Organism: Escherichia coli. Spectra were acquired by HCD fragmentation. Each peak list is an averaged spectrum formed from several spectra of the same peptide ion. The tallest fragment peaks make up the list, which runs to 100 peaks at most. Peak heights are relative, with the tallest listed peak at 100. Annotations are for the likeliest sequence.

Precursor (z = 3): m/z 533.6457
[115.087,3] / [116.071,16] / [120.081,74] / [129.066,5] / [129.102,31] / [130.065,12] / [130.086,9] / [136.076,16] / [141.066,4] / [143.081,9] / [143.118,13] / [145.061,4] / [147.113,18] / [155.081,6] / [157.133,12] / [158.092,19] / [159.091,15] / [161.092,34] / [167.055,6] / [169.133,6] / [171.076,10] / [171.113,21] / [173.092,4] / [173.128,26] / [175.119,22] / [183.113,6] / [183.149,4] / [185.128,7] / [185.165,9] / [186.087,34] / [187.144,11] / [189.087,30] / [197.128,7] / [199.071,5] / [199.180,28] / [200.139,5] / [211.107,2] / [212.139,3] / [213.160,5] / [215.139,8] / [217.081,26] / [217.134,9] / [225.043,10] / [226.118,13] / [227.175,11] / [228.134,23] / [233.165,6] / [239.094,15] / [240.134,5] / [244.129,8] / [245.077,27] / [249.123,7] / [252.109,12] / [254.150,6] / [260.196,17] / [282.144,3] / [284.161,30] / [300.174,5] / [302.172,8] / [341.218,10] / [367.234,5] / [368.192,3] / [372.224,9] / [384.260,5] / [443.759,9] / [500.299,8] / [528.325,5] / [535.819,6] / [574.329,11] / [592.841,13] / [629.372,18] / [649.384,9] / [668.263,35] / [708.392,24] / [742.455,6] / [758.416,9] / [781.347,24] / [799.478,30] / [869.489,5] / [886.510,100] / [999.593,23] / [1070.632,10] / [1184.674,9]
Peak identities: y1 +K at 147.113 | y3 +PQ at 372.224 | y4 +R at 528.325 | y5 +T at 629.372 | y6 +L at 742.455 | y7 +G at 799.478 | y8 +S at 886.510 | y8++ at 443.759 | y9 +I at 999.593 | y9++ at 500.299 | y10 +A at 1070.632 | y10++ at 535.819 | y11 +N at 1184.674 | y11++ at 592.841 | y12++ +I at 649.384 | b2 +TS at 189.087 | b3 +L at 302.172 | y1-H2O at 129.102 | y1-NH3 at 130.086 | y8-NH3 at 869.489 | b2-H2O at 171.076 | b3-H2O at 284.161 | a2 at 161.092 | int. LIN at 341.218
Interpretation: TSLINAISGLTRPQK, secure
Modifications: none
Monoisotopic mass: 1597.9152 Da
Intensity explained: 37%
Bond coverage: 12 of 14